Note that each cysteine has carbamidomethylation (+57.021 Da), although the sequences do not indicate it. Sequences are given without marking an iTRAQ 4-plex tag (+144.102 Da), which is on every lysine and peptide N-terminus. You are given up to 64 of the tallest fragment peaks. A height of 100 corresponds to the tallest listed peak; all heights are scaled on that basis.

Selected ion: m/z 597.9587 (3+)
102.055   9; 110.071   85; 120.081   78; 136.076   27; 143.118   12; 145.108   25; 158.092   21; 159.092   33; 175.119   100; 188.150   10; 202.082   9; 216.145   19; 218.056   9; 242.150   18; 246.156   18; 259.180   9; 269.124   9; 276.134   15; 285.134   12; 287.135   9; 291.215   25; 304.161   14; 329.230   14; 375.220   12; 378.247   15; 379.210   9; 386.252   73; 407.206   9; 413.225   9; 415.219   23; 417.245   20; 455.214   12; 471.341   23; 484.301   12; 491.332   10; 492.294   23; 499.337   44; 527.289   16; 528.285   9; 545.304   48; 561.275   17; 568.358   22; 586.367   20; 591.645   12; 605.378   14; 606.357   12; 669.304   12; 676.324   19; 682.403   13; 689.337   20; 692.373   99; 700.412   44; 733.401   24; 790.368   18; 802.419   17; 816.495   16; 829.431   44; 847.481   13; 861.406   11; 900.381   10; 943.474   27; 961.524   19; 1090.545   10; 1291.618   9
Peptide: MVWDNAEIQWEAR
ID confidence: high, 99%
Modifications: only the fixed ones
Elemental formula: C77[13C]3H118N21[15N]O23S
Precursor error: +0.6 ppm
Explained intensity: 22%
Backbone bonds with an ion: 9 of 12
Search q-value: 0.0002
Source protein: Ecto-ADP-ribosyltransferase 3 (Art3, Q8R2G4)
Organism: Mus musculus
Measured neutral mass: 1790.854 Da
Order not shown by the fragments: M1-V2, W3-D4, W10-E11
Assigned peaks:
102.055   9 <imm E>; 110.071   85 <?>; 120.081   78 <?>; 136.076   27 <?>; 143.118   12 <?>; 145.108   25 <tag ion>; 158.092   21 <y1-17>; 159.092   33 <imm W>; 175.119   100 <y1>; 188.150   10 <?>; 202.082   9 <?>; 216.145   19 <?>; 218.056   9 <?>; 242.150   18 <?>; 246.156   18 <y2>; 259.180   9 <?>; 269.124   9 <?>; 276.134   15 <?>; 285.134   12 <?>; 287.135   9 <?>; 291.215   25 <?>; 304.161   14 <?>; 329.230   14 <?>; 375.220   12 <b2>; 378.247   15 <?>; 379.210   9 <?>; 386.252   73 <?>; 407.206   9 <?>; 413.225   9 <?>; 415.219   23 <?>; 417.245   20 <?>; 455.214   12 <?>; 471.341   23 <?>; 484.301   12 <?>; 491.332   10 <?>; 492.294   23 <?>; 499.337   44 <?>; 527.289   16 <?>; 528.285   9 <?>; 545.304   48 <?>; 561.275   17 <y4>; 568.358   22 <?>; 586.367   20 <?>; 591.645   12 <?>; 605.378   14 <?>; 606.357   12 <?>; 669.304   12 <?>; 676.324   19 <b4>; 682.403   13 <?>; 689.337   20 <y5>; 692.373   99 <?>; 700.412   44 <?>; 733.401   24 <?>; 790.368   18 <b5>; 802.419   17 <y6>; 816.495   16 <?>; 829.431   44 <?>; 847.481   13 <?>; 861.406   11 <b6>; 900.381   10 <?>; 943.474   27 <?>; 961.524   19 <?>; 1090.545   10 <?>; 1291.618   9 <?>

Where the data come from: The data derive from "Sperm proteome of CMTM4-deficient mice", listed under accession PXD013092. Sample origin: Mus musculus. The digestion used trypsin. Data were collected on Q Exactive.